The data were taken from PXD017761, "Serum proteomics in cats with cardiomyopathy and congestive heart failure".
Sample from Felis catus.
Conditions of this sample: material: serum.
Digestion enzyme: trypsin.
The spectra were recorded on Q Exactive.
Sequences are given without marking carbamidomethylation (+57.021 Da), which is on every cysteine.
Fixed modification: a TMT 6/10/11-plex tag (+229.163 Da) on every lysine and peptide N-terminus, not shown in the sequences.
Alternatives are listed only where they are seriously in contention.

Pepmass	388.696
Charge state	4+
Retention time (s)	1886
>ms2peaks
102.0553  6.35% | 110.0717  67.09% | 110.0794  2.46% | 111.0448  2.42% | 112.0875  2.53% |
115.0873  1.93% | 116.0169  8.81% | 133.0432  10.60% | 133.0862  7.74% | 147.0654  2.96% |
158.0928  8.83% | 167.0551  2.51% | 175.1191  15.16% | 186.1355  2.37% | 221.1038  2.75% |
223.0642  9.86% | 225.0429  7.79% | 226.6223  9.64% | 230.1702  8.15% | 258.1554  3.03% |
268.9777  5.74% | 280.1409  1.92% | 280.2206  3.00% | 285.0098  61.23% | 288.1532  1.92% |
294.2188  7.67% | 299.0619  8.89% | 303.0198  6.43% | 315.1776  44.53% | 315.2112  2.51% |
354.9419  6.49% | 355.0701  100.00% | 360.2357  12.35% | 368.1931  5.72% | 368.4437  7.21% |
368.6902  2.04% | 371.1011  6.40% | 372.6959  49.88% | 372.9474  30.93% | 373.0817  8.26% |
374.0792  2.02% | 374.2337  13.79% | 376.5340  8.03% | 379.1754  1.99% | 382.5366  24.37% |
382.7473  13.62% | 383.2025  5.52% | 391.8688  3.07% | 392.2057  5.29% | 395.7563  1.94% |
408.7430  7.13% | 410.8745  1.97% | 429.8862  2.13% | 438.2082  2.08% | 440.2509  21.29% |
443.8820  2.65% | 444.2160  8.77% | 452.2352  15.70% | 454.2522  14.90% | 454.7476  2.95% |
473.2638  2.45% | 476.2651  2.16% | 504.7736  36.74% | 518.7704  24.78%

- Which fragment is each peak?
  imm. H 110.0717
parent-CH4SO^4 372.6959
y3-CH4SO 315.1776
parent-CH4SO^4 isotope 372.9474
b4^2 518.7704
y4-CH4SO 452.2352
y1 175.1191
b3^2 454.2522
b2^2 374.2337
imm. C(cam) 133.0432
y1-NH3 158.0928
cleaved tag 230.1702
b1^2 294.2188
imm. E 102.0553
b5^3 391.8688
y2-CH4SO 258.1554
imm. R-NH3 112.0875
y3 379.1754
b6^3 410.8745

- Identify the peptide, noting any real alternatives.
  KCCEHGM(ox)R - confident, 98%

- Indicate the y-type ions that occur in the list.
  y1 and y3.

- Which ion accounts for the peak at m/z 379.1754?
  The peak at m/z 379.1754 is assigned to y3, which represents the last 3 residues (GMR), charge 1+.

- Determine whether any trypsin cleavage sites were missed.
  1, C-terminal to K1.